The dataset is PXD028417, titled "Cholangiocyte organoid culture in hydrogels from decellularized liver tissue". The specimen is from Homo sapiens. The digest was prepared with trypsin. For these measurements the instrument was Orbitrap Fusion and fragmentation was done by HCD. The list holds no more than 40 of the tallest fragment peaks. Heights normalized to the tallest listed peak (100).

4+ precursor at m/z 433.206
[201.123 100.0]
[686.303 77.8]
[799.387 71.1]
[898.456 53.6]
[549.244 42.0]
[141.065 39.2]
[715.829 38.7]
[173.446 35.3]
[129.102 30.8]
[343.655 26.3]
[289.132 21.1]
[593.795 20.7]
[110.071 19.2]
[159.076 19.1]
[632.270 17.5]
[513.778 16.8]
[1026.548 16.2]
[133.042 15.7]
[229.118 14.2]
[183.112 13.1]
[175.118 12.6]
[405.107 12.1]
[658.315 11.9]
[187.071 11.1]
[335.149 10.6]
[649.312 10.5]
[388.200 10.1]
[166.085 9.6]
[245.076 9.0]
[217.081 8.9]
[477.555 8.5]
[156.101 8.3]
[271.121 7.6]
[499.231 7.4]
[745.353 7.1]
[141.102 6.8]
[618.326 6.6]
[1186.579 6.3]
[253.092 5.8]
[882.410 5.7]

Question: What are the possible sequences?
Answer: ADIDEC(cam)KVIHDVC(cam)R
Assignment confidence: 99%

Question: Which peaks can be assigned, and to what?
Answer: 110.07 = imm. H, 133.04 = imm. C(cam), 159.08 = a2, 175.12 = y1, 187.07 = b2, 201.12 = internal DI-CO, 217.08 = internal DE-CO, 229.12 = internal DI, 245.08 = internal DE, 253.09 = internal HD, 289.13 = internal C(cam)K, 335.15 = y2, 343.66 = y5^2, 388.20 = internal C(cam)KV, 405.11 = internal DEC(cam), 477.56 = y11^3, 513.78 = y8^2, 549.24 = y4, 593.80 = y9^2, 649.31 = y10-H2O^2, 658.32 = y10^2, 686.30 = y5, 715.83 = y11^2, 799.39 = y6, 898.46 = y7, 1026.55 = y8, 1186.58 = y9

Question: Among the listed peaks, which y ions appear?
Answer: y1, y2, y4, y5, y6, y7, y8, y9, y10 and y11.